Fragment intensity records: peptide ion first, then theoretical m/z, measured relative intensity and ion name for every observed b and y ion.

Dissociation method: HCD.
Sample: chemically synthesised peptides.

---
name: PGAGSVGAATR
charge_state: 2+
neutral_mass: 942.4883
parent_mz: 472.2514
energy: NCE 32
mz: [155.081, 175.119, 226.119, 276.167, 283.140, 347.204, 370.172, 418.241, 469.241, 475.262, 574.331, 661.363, 718.384, 789.421, 846.443]
intensity: [50.0, 7.0, 27.0, 2.0, 13.0, 4.0, 7.0, 6.0, 3.0, 47.0, 23.0, 19.0, 47.0, 43.0, 100.0]
ann: ["b2", "y1", "b3", "y2", "b4", "y3", "b5", "y4", "b6", "y5", "y6", "y7", "y8", "y9", "y10"]

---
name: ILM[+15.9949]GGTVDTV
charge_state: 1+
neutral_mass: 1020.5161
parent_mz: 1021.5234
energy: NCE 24
mz: [334.161, 374.211, 431.232, 488.254, 534.277, 589.301, 591.298, 648.320, 688.370, 795.355, 803.397, 904.444, 908.439]
intensity: [1.1, 16.1, 6.5, 12.9, 6.5, 48.4, 6.5, 43.0, 96.8, 61.3, 100.0, 73.1, 8.6]
ann: ["y3", "b3", "b4", "b5", "y5", "b6", "y6", "y7", "b7", "y8", "b8", "b9", "y9"]

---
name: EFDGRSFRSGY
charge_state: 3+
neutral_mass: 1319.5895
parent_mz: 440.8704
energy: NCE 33
mz: [182.081, 239.103, 326.135, 436.722, 465.233, 482.236, 522.747, 596.281, 629.304, 716.336]
intensity: [17.0, 4.0, 2.0, 3.0, 84.0, 6.0, 100.0, 13.0, 6.0, 13.0]
ann: ["y1", "y2", "y3", "y7^2", "y8^2", "y4", "y9^2", "y10^2", "y5", "y6"]

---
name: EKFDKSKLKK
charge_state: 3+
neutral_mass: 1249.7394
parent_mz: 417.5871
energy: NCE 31
mz: [147.113, 258.697, 275.208, 302.213, 366.261, 388.292, 423.774, 497.308, 552.824, 561.356, 603.419, 731.514]
intensity: [71.0, 9.0, 24.0, 12.0, 52.0, 29.0, 26.0, 100.0, 69.0, 18.0, 45.0, 10.0]
ann: ["y1", "y4^2", "y2", "y5^2", "y6^2", "y3", "y7^2", "y8^2", "b9^2", "y9^2", "y5", "y6"]

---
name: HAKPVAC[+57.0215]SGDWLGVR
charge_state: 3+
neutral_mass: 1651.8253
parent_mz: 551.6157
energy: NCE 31
mz: [175.119, 209.103, 267.163, 274.187, 302.682, 315.690, 331.209, 337.198, 382.697, 426.213, 444.293, 512.237, 525.245, 533.319, 604.357, 605.277, 630.372, 658.824, 661.819, 722.872, 745.399, 758.390, 764.387, 802.421, 889.453, 1023.468, 1049.483, 1120.520, 1316.642]
intensity: [35.0, 32.0, 6.0, 3.0, 12.0, 2.0, 57.0, 11.0, 23.0, 5.0, 49.0, 40.0, 12.0, 13.0, 19.0, 9.0, 69.0, 14.0, 3.0, 6.0, 32.0, 12.0, 7.0, 67.0, 100.0, 11.0, 32.0, 18.0, 3.0]
ann: ["y1", "b2", "b5^2", "y2", "b6^2", "y5^2", "y3", "b3", "b7^2", "b8^2", "y4", "b10^2", "y9^2", "b5", "b6", "b11^2", "y5", "y12^2", "b12^2", "y13^2", "y6", "y14^2", "b7", "y7", "y8", "b10", "y9", "y10", "y12"]

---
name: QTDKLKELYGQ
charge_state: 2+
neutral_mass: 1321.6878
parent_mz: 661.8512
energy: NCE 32
mz: [147.076, 204.098, 230.114, 367.161, 473.235, 480.245, 586.320, 588.817, 597.822, 737.383, 843.457, 850.467, 956.541, 978.562, 1093.589, 1119.604, 1194.636]
intensity: [100.0, 56.0, 7.0, 23.0, 5.0, 6.0, 9.0, 6.0, 4.0, 22.0, 6.0, 16.0, 6.0, 8.0, 15.0, 6.0, 4.0]
ann: ["y1", "y2", "b2", "y3", "b4", "y4", "b5", "b10^2", "y10^2", "y6", "b7", "y7", "b8", "y8", "y9", "b9", "y10"]

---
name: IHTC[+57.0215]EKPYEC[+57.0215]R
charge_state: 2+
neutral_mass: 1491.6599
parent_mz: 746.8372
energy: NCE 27
mz: [251.150, 335.150, 352.198, 621.766, 641.271, 690.295, 724.308, 769.366, 852.403, 981.446, 1141.476, 1158.525, 1242.524]
intensity: [90.9, 27.3, 27.3, 81.8, 18.2, 100.0, 63.6, 27.3, 27.3, 18.2, 45.5, 18.2, 100.0]
ann: ["b2", "y2", "b3", "y9^2", "b5", "y10^2", "y5", "b6", "y6", "y7", "y8", "b9", "y9"]

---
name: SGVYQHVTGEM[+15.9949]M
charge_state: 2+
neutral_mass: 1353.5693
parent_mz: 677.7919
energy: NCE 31
mz: [145.061, 150.058, 244.129, 297.094, 407.193, 465.227, 483.158, 529.749, 535.251, 556.231, 584.205, 603.266, 672.310, 771.378, 820.333, 872.426, 929.448, 948.391, 1058.490, 1111.455, 1205.526]
intensity: [8.0, 23.0, 52.0, 100.0, 9.0, 4.0, 7.0, 20.0, 8.0, 3.0, 14.0, 9.0, 39.0, 51.0, 15.0, 37.0, 15.0, 5.0, 76.0, 29.0, 11.0]
ann: ["b2", "y1", "b3", "y2", "b4", "b9^2", "y4", "b10^2", "b5", "y9^2", "y5", "b11^2", "b6", "b7", "y7", "b8", "b9", "y8", "b10", "y9", "b11"]

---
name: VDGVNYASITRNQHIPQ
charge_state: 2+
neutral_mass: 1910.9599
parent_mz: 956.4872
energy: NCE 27
mz: [147.076, 244.129, 272.124, 357.213, 371.193, 485.235, 494.272, 648.299, 709.855, 714.373, 771.395, 778.384, 820.929, 834.926, 849.440, 883.453, 892.475, 993.522, 1106.607, 1193.639, 1264.676, 1418.702, 1427.739, 1541.782, 1555.761, 1640.850, 1668.845]
intensity: [10.0, 100.0, 3.0, 6.0, 2.0, 2.0, 2.0, 3.0, 2.0, 1.0, 1.0, 76.0, 24.0, 80.0, 8.0, 4.0, 4.0, 4.0, 2.0, 6.0, 7.0, 11.0, 3.0, 3.0, 8.0, 8.0, 47.0]
ann: ["y1", "y2", "b3", "y3", "b4", "b5", "y4", "b6", "b13^2", "y12^2", "y13^2", "b14^2", "y14^2", "b15^2", "y15^2", "b16^2", "y7", "y8", "y9", "y10", "y11", "b13", "y12", "y13", "b14", "y14", "b15"]

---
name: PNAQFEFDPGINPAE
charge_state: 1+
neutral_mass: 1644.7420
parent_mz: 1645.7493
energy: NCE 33
mz: [212.103, 219.098, 283.140, 316.150, 411.199, 430.193, 558.267, 687.310, 697.352, 812.378, 834.378, 949.405, 1103.479, 1216.563, 1330.606]
intensity: [60.0, 6.0, 69.0, 38.0, 80.0, 33.0, 29.0, 38.0, 100.0, 6.0, 21.0, 68.0, 15.0, 8.0, 5.0]
ann: ["b2", "y2", "b3", "y3", "b4", "y4", "b5", "b6", "y7", "y8", "b7", "b8", "b10", "b11", "b12"]

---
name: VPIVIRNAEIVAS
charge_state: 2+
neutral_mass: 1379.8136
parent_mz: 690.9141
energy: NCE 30
mz: [106.050, 177.087, 197.128, 276.155, 310.213, 389.239, 409.281, 432.277, 496.798, 522.365, 553.340, 602.874, 638.393, 678.466, 859.463, 863.546, 972.547, 992.589, 1071.616, 1105.673, 1184.700, 1204.741, 1281.753]
intensity: [6.0, 27.0, 17.0, 5.0, 19.0, 2.0, 6.0, 3.0, 99.0, 1.0, 100.0, 13.0, 3.0, 3.0, 4.0, 5.0, 10.0, 94.0, 11.0, 100.0, 12.0, 28.0, 3.0]
ann: ["y1", "y2", "b2", "y3", "b3", "y4", "b4", "b8^2", "b9^2", "b5", "b10^2", "b11^2", "b12^2", "b6", "y8", "b8", "y9", "b9", "y10", "b10", "y11", "b11", "y12"]